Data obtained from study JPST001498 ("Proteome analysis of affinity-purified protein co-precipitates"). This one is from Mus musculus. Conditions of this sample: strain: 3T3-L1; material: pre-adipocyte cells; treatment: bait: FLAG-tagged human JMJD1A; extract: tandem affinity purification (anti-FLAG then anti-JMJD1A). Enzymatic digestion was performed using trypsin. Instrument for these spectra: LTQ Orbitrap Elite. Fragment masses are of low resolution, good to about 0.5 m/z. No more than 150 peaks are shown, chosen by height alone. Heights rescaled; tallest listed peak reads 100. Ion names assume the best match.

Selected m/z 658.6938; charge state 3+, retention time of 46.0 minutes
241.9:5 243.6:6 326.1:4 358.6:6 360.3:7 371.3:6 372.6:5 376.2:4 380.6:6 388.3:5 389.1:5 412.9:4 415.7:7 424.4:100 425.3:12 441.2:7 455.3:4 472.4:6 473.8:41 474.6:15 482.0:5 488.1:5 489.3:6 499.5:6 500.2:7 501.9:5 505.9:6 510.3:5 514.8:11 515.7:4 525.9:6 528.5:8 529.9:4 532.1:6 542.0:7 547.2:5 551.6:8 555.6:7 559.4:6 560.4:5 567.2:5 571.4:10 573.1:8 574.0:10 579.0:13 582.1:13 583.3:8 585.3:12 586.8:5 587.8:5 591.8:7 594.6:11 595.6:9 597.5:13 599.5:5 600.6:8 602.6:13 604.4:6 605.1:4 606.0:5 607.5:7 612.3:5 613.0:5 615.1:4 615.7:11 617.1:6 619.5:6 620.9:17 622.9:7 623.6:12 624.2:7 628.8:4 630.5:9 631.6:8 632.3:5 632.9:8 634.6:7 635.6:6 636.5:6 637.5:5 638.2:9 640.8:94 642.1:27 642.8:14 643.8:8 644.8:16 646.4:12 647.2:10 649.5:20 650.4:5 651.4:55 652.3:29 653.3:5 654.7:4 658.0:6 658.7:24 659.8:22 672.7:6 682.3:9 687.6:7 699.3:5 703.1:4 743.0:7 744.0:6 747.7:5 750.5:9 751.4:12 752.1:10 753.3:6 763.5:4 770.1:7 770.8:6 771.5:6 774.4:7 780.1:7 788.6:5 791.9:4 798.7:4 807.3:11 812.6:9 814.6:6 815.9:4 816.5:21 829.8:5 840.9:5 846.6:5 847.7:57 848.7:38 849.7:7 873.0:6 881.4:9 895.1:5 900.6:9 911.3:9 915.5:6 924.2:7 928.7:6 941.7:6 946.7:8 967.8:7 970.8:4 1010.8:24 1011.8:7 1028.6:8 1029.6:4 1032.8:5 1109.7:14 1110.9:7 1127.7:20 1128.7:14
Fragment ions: 360.3 = y3 | 594.6 = y5 | 651.4 = y6 | 750.5 = y7 | 847.7 = y8 | 424.4 = y8^2 | 946.7 = y9 | 473.8 = y9^2 | 751.4 = y14^2 | 1028.6 = b9 | 514.8 = b9^2 | 1127.7 = b10 | 900.6 = b17^2 | 582.1 = b16^3 or y16^3 | 848.7 = y8 13C | 1029.6 = b9 13C | 1128.7 = b10 13C
Proposed peptide: ETLEQAKVEVPVGSFKGR [almost certain]
Modifications: none
Chemical formula: C87H144N24O28
Theoretical neutral mass: 1973.0582 Da
Precursor error: +0.7 ppm
Bonds covered: 8 of 17
Protein: Plectin (Plec, Q9QXS1)
Residues: 3376-3393
Organism: Mus musculus
Neutral mass: 1973.060 Da